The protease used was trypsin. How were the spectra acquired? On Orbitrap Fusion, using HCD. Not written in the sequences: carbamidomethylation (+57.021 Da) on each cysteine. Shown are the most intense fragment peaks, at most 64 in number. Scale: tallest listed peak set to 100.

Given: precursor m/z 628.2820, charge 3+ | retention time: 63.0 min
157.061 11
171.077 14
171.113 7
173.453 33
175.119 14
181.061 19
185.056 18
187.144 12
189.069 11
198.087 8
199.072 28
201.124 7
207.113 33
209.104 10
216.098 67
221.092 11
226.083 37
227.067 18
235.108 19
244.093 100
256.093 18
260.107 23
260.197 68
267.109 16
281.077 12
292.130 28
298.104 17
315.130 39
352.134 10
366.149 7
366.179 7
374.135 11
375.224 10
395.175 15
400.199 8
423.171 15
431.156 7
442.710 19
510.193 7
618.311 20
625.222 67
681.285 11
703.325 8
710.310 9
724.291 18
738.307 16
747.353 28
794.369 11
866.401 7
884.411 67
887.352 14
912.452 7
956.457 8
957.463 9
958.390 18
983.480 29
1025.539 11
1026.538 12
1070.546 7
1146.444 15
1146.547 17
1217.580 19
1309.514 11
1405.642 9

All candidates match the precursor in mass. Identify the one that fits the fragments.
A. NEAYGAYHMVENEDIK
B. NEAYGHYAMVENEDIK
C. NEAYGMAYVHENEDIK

NEAYGMAYVHENEDIK, candidate C. Matched b and y ions stand at 8 for A, 8 for B and 13 for C.

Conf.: 99%
Fragment annotation: 244.093 is b2; 260.197 is y2; 884.411 is y7; 216.098 is a2; 315.130 is b3; 226.083 is b2-H2O; 207.113 is int AY-CO; 983.480 is y8; 292.130 is int AYG; 747.353 is y6; 260.107 is int GMA; 618.311 is y5; 1217.580 is y10; 235.108 is int AY; 442.710 is y7++; 227.067 is b2-NH3; 298.104 is b3-NH3; 1146.547 is y9; 267.109 is int HE; 423.171 is int AYGM; 189.069 is int GM; 221.092 is int YG; 681.285 is b12-H2O++; 375.224 is y3; 352.134 is int YGM; 1405.642 is y12; 400.199 is int YVH; 703.325 is y12++; 866.401 is y7-H2O; 510.193 is int HENE; 366.149 is int MAY; 366.179 is int VHE